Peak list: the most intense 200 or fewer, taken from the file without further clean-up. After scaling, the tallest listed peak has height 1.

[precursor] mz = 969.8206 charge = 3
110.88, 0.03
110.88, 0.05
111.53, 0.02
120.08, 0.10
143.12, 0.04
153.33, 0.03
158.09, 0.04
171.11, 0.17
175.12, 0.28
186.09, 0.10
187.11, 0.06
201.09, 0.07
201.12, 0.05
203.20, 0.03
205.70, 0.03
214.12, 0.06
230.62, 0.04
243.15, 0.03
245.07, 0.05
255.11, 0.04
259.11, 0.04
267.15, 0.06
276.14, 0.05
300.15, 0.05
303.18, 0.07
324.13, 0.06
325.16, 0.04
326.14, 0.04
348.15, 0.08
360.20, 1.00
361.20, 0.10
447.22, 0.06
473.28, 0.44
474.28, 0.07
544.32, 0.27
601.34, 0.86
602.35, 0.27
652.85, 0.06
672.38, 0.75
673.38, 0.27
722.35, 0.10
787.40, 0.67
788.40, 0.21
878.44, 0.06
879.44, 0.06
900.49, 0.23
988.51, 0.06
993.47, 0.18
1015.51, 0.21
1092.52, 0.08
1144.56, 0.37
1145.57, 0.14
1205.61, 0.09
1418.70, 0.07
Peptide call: VAEFFQGVDVIVNASSVEDIDAGAIGQR via the M+1 peak [0.90]
Modified residues: none | Chemical formula: C127H200N34O44 | Theoretical neutral mass: 2905.4458 Da | Matched intensity: 90% | Protein: Drebrin (DBN1, Q16643) | Residues: 105-132 | Order not fixed by the main ion series: V1-A2, F5-Q6, G7-V8, V12-V17
What each peak is: 120.08 immonium F, 143.12 a2+, 158.09 y1-NH3+, 171.11 b2+, 175.12 y1+, 186.09 internal-QG, 187.11 internal-SV, 201.09 internal-AE, 214.12 internal-VN, 245.07 internal-ED, 276.14 internal-FQ, 300.15 b3+, 303.18 y2+, 348.15 internal-AEF, 360.20 y3+, 361.20 y3+ iso1, 447.22 b4+, 473.28 y4+, 544.32 y5+, 601.34 y6+, 602.35 y6+ iso1, 672.38 y7+, 673.38 y7+ iso1, 722.35 b6+, 787.40 y8+, 788.40 y8+ iso1, 878.44 b8+, 879.44 b8+ iso1, 900.49 y9+, 993.47 b9+, 1015.51 y10+, 1092.52 b10+, 1144.56 y11+, 1145.57 y11+ iso1, 1205.61 b11+

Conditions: Derived from Homo sapiens. Proteins were proteolysed with trypsin. The spectra were recorded with HCD fragmentation.